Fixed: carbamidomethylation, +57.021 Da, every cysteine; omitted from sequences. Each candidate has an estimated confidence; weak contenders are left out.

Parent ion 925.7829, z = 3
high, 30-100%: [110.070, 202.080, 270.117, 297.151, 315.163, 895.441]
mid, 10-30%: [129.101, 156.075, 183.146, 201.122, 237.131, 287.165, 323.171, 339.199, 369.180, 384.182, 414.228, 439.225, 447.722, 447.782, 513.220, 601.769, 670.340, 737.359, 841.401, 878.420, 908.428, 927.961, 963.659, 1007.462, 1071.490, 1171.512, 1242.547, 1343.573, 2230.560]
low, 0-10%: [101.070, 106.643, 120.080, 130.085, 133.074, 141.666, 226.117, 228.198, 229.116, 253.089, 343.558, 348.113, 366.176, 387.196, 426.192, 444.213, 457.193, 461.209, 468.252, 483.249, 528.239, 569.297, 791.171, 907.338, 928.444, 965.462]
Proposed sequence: NSLVSPAQEPAPLQTAM[Oxidation]EPQTTVVHN
Confidence: 90%
Modified residues: oxidation on M17
Formula: C118H191N33O42S
Calculated mass: 2774.3545 Da
Precursor mass error: -10.0 ppm
Bond coverage: 12 of 25
Species: Homo sapiens
Neutral mass: 2774.327 Da
Residues whose order the peaks leave open: N1-S2, S5-A11, P12-T15, M17-E18, P19-Q20, H25-N26
Fragment matches: immonium Q = 101.07 | immonium H = 110.07 | SL internal = 201.12 | b2 = 202.08 | y4-NH3²⁺ = 226.12 | VH internal = 237.13 | y2-NH3 = 253.09 | y2 = 270.12 | a3 = 287.17 | b3-H2O = 297.15 | b3 = 315.16 | PLQ internal = 339.20 | y3 = 369.18 | SPAQ internal = 384.18 | b4 = 414.23 | PAQE internal = 426.19 | y8-H2O²⁺ = 439.23 | y4 = 468.25 | b5-H2O = 483.25 | y5 = 569.30 | y6 = 670.34 | y15²⁺ = 841.40 | y8-NH3 = 878.42 | y8 = 895.44 | b9-H2O = 908.43 | y9-NH3 = 1007.46 | y10 = 1171.51 | y11 = 1242.55

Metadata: This one is from Homo sapiens. Recorded for this sample: extract: multidrug inhibitor bead kinase enrichment; method: 2 m monolithic silica-C18 column, Q Exactive. Precursors were fragmented using HCD.